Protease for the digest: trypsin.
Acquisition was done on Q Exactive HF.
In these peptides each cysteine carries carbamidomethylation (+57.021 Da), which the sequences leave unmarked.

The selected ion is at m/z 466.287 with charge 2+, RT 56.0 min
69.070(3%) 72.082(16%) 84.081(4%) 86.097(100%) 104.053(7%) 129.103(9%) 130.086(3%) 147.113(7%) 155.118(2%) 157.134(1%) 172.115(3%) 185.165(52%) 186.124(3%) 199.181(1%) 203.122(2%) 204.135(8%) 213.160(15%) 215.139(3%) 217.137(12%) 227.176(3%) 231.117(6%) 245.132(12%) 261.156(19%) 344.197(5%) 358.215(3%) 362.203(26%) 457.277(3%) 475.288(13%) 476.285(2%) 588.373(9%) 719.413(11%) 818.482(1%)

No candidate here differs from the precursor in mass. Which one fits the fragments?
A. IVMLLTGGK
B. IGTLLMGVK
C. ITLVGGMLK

Candidate A. Matched b and y ions by option: 10 for A, 2 for B and 3 for C.

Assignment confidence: very high
Fragment matches: 147.113: y1 +K, 204.135: y2 +G, 261.156: y3 +G, 362.203: y4 +T, 475.288: y5 +L, 588.373: y6 +L, 719.413: y7 +M, 818.482: y8 +V, 213.160: b2 +IV, 344.197: b3 +M, 129.103: y1-H2O, 130.086: y1-NH3, 186.124: y2-H2O, 185.165: a2, 199.181: internal-LL-CO, 203.122: internal-VM-CO, 215.139: internal-LT, 217.137: internal-ML-CO, 227.176: internal-LL, 231.117: internal-VM, 245.132: internal-ML, 358.215: internal-MLL, 72.082: V immonium, 84.081: K-NH3 immonium, 86.097: L/I immonium, 104.053: M immonium